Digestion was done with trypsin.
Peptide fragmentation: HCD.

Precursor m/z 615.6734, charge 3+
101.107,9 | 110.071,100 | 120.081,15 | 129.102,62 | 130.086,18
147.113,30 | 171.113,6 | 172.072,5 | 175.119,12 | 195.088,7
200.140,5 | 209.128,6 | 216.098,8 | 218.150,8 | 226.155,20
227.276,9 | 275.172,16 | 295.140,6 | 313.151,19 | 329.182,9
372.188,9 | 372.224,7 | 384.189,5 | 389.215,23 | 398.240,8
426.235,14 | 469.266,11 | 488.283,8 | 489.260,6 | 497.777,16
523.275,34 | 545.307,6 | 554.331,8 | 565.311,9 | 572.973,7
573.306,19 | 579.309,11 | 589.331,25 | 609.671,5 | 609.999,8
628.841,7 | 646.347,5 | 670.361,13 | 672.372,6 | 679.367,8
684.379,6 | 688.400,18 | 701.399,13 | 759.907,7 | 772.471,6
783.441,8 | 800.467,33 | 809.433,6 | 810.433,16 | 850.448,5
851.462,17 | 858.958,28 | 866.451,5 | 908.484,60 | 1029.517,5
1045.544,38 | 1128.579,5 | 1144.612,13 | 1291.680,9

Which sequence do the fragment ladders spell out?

Precursor m/z 615.6734, charge 3+, neutral mass 1843.998 Da.

Reading the y ions from the C-terminus, with water plus a proton (19.018) as the start:
y1 147.113: +128.095 = K
y2 218.150: +71.037 = A
y3 275.172: +57.022 = G
y4 389.215: +114.043 = N
y5 488.283: +99.068 = V
y6 589.331: +101.048 = T
y7 688.400: +99.069 = V
y8 851.462: +163.062 = Y
y9 908.484: +57.022 = G
y10 1045.544: +137.060 = H
y11 1144.612: +99.068 = V
y12 1291.680: +147.068 = F
Gap between the last y ion and the whole peptide (MH+): 553.33 = a stretch of undetermined residues

b series read N-terminus first; origin at a proton (1.007):
b2 226.155: +225.148 = a gap consistent with K + P
b ion 554.331: +328.176 = a stretch of undetermined residues
b ion 701.399: +147.068 = F
b ion 800.467: +99.068 = V

These singly charged ions give only part of the sequence: [225.148][328.176]FVHGYVTVNGAK.

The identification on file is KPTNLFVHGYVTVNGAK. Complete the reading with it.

The gap of 225.148 is KP, calculated 225.148.
The gap of 328.176 is TNL, calculated 328.175.
The peptide's calculated mass is 1843.994 Da.

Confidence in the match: 99%
Peak labels: a1 101.107, immonium H 110.071, immonium F 120.081, y1-H2O 129.102, y1-NH3 130.086, y1 147.113, int. NG 172.072, int. HG 195.088, y2-H2O 200.140, b2-NH3 209.128, int. TN 216.098, y2 218.150, b2 226.155, y3 275.172, int. PTN-H2O 295.140, int. PTN 313.151, int. TNL 329.182, y4-NH3 372.188, y4 389.215, y8²⁺ 426.235, b8²⁺ 469.266, y5 488.283, b9-NH3²⁺ 489.260, b9²⁺ 497.777, y10²⁺ 523.275, b5 554.331, y16³⁺ 572.973, int. PTNLF 573.306, b10²⁺ 579.309, y6 589.331, parent-H2O³⁺ 609.671, parent-NH3³⁺ 609.999, b11²⁺ 628.841, y12²⁺ 646.347, b12-H2O²⁺ 670.361, int. PTNLFV 672.372, b12²⁺ 679.367, b6-NH3 684.379, y7 688.400, b6 701.399, y14²⁺ 759.907, a7 772.471, b7-NH3 783.441, b7 800.467, y15²⁺ 810.433, y16-NH3²⁺ 850.448, y8 851.462, y16²⁺ 858.958, y9 908.484, y10 1045.544, y11 1144.612, y12 1291.680